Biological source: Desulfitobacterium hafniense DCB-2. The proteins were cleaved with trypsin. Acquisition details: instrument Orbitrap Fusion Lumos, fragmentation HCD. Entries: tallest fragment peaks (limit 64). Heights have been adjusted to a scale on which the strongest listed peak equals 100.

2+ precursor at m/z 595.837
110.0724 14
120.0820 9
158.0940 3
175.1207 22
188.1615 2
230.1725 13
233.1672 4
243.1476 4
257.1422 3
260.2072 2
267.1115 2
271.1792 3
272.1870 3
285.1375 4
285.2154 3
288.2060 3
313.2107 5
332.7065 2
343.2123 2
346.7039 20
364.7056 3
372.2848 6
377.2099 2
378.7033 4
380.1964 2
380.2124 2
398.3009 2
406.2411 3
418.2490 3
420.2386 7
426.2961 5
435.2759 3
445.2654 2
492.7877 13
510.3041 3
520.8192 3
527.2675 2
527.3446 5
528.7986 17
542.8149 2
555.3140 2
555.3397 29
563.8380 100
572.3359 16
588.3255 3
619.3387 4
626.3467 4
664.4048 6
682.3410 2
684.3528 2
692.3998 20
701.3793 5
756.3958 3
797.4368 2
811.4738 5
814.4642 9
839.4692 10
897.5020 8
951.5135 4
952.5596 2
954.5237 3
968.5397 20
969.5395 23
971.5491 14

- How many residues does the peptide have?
  7 residues.

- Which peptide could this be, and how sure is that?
  [TMT6plex]-M[Oxidation]LEHFIR
Assignment confidence: 99%
Runners-up: none close

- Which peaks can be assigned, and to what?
  110.0724,immonium H
120.0820,immonium F
158.0940,y1-NH3
175.1207,y1
230.1725,tag ion
271.1792,y2-NH3
288.2060,y2
377.2099,b1
378.7033,b4++
380.1964,internal-LEH
418.2490,y3-NH3
426.2961,b2-CH4SO
435.2759,y3
527.2675,internal-LEHF
555.3140,y4-NH3
555.3397,b3-CH4SO
563.8380,p-CH4SO++
572.3359,y4
619.3387,b3
684.3528,y5-NH3
692.3998,b4-CH4SO
701.3793,y5
756.3958,b4
797.4368,y6-NH3
814.4642,y6
839.4692,b5-CH4SO
952.5596,b6-CH4SO